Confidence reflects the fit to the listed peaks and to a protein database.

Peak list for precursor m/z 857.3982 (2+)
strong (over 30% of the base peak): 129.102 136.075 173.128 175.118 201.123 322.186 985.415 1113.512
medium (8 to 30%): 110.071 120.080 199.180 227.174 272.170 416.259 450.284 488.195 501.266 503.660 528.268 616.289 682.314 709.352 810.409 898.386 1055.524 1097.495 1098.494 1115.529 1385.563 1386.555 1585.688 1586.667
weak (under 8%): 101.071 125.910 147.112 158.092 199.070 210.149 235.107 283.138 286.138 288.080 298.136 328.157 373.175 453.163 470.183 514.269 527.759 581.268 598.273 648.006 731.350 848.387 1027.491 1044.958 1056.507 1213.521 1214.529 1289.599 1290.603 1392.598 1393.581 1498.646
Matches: {"KSLGDDISSETSGDFR": "confident"}
PTMs: none
Formula: C70H112N20O30
Error: -2.0 ppm
Explained intensity: 42%
Backbone bonds with an ion: 11 of 15
Protein: Annexin A3 (ANXA3, P12429)
Protein positions: 138-153
Taxon: Homo sapiens
Order not fixed by the main ion series: G4-D5, S9-E10, S12-D14
Fragment assignments: 120.080 imm(F), 158.092 y1-17, 175.118 y1, 286.138 int(LGD), 288.080 int(GDD), 322.186 y2, 501.266 b5, 581.268 y5, 598.273 b6-18, 616.289 b6, 682.314 y6, 848.387 prec-18^2+, 898.386 y8, 985.415 y9, 1098.494 y10, 1115.529 b11-18, 1213.521 y11, 1214.529 y11 M+1, 1385.563 y13, 1386.555 y13 M+1, 1392.598 b14, 1498.646 y14, 1585.688 y15

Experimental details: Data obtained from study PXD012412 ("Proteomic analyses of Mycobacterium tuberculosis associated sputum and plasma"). Species in the dataset: Mycobacterium tuberculosis and Homo sapiens. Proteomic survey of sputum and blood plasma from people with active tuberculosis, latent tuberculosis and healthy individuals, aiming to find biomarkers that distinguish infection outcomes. Conditions of this sample: extract: FASP tryptic digest. Proteolysis was carried out with trypsin. Instrument: Q Exactive; fragmentation: HCD.